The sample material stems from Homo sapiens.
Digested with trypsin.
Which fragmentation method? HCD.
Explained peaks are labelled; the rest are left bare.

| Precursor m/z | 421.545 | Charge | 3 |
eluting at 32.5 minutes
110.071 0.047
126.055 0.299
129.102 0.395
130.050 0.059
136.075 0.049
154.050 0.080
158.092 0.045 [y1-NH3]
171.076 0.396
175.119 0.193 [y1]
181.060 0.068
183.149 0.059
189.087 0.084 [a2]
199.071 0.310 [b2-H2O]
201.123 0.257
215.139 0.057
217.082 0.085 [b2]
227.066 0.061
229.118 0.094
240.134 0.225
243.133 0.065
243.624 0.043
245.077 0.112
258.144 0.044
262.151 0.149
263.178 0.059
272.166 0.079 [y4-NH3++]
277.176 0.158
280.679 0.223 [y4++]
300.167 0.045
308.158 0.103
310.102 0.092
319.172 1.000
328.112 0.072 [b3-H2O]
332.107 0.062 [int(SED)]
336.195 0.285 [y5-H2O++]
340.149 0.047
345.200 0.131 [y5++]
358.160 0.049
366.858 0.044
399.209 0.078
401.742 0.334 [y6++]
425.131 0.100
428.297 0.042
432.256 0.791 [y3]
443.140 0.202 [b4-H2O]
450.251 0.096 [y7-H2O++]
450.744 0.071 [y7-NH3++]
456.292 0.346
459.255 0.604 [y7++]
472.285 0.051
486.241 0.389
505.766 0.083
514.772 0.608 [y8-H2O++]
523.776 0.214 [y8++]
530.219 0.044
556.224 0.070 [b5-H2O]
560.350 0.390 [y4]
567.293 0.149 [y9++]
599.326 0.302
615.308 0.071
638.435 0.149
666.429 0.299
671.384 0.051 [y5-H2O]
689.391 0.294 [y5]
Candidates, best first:
1) ESEDLEKTRR	90%
Mods: none
Source protein: Ephexin-1 (NGEF, Q8N5V2)
Precursor neutral mass: 1261.613 Da